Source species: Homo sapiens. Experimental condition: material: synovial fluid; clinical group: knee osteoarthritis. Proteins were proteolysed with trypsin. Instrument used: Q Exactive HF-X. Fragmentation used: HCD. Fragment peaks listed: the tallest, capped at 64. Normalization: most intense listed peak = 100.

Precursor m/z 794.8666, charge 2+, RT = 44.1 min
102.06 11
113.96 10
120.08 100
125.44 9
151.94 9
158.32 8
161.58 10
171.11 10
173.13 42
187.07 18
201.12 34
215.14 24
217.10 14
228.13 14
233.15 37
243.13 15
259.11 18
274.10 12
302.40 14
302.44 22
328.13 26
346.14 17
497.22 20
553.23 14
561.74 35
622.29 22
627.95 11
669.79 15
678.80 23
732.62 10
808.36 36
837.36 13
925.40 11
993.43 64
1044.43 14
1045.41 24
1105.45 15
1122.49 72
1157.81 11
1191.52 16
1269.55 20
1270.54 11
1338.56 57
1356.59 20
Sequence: ADVQAHGEGQEFSIT
Match probability: 0.99
Not ruled out: none found
Modifications: none
Elemental formula: C67H101N19O26
Theoretical neutral mass: 1587.7165 Da
Precursor error: +1.3 ppm
Intensity explained: 69%
Bond coverage: 7 of 14
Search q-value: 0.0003
From protein: Inter-alpha-trypsin inhibitor heavy chain H1 (ITIH1, P19827)
Protein's organism: Homo sapiens
Residues whose order the peaks leave open: A1-D2, V3-H6, G7-E8, G9-Q10, I14-T15
Labelled peaks:
- Imm-F, 120.08
- b11, 1122.49
- b10, 993.43
- b13-H2O, 1338.56
- internal SI-CO, 173.13
- y2, 233.15
- b8, 808.36
- b11++, 561.74
- internal SI, 201.12
- y2-H2O, 215.14
- b13++, 678.80
- b6, 622.29
- b10++, 497.22
- b12, 1269.55
- b13, 1356.59
- b2, 187.07
- b11-NH3, 1105.45
- b13-H2O++, 669.79
- internal VQ, 228.13
- b11-NH3++, 553.23
- y1-H2O, 102.06